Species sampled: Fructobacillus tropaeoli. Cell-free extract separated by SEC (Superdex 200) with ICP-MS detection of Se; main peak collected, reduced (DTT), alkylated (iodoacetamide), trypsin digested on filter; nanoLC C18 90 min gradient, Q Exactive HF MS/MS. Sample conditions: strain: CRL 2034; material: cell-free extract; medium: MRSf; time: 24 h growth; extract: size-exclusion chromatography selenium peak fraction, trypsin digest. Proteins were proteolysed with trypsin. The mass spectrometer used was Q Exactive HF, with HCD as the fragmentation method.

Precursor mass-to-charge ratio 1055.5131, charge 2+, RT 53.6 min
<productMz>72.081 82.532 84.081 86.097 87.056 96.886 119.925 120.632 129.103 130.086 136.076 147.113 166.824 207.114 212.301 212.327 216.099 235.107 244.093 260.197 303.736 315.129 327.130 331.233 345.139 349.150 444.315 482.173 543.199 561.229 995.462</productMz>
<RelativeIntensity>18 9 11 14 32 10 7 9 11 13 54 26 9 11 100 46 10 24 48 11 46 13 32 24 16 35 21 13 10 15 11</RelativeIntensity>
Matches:
1. YANETINDEDATETVLALK	fairly high, 90%
Mods: none; Molecular formula: C90H144N22O36; Bond coverage: 6 of 18; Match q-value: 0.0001; Protein: Aspartokinase (FTRO_0021060, A0A3F3HD24); Protein positions: 55-73; Species: Fructobacillus tropaeoli; Precursor neutral mass: 2109.012 Da; Order not fixed by the main ion series: Y1-A2, E4-V15
Explained peaks:
72.081	imm(V)
84.081	imm(K-NH3)
86.097	imm(L/I)
87.056	imm(N)
129.103	y1-H2O
130.086	y1-NH3
136.076	imm(Y)
147.113	y1
207.114	a2
235.107	b2
260.197	y2
315.129	int ANE
327.130	int NET-H2O
331.233	y3
345.139	int NET
349.150	b3
444.315	y4
561.229	b5-H2O